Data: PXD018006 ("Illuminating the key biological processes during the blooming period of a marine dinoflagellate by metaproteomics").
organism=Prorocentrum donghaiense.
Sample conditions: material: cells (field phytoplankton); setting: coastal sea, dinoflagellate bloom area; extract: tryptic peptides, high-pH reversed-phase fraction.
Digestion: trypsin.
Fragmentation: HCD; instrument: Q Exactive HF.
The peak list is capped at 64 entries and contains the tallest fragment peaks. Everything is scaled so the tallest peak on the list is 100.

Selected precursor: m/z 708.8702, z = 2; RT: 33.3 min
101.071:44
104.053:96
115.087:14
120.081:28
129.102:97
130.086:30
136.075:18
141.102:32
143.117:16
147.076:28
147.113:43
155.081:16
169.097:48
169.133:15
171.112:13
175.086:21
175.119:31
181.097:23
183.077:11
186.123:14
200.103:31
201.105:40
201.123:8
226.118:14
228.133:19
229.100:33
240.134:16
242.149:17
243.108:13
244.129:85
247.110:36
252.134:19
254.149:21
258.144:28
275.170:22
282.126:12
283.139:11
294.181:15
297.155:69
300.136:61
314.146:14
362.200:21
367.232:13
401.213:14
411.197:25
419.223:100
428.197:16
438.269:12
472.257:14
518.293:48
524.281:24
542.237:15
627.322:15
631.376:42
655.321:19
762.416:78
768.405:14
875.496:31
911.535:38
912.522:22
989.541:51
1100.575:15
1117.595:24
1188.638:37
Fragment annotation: 101.07 imm. Q; 104.05 imm. M; 129.10 y1-H2O; 130.09 y1-NH3; 141.10 int PA-CO; 147.11 y1; 169.10 int PA; 200.10 int AQ; 201.11 a2; 226.12 int VGS-H2O; 228.13 int NI; 229.10 b2; 243.11 int QN; 244.13 int VGS; 258.14 y2-NH3; 275.17 y2; 282.13 b3-H2O; 297.16 int PAQ; 300.14 b3; 314.15 int AQN; 362.20 y3; 401.21 y4-H2O; 411.20 int PAQN; 419.22 y4; 428.20 b4; 472.26 int NIML; 518.29 y5; 524.28 int PAQNI; 542.24 b5; 631.38 y6; 655.32 b6; 762.42 y7; 875.50 y8; 989.54 y9; 1100.58 y10-NH3; 1117.60 y10; 1188.64 y11
Putative IDs:
1. MPAQNIMLVGSQK | 0.99
Elemental formula: C60H105N17O18S2; Calculated mass: 1415.7265 Da; Error: -0.5 ppm; Cleavages seen: 11 of 12; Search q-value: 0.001; Protein match: Nop domain-containing protein (PCOR1329_LOCUS63086, A0ABN9W513); Observed mass: 1415.726 Da; Order not shown by the fragments: M1-P2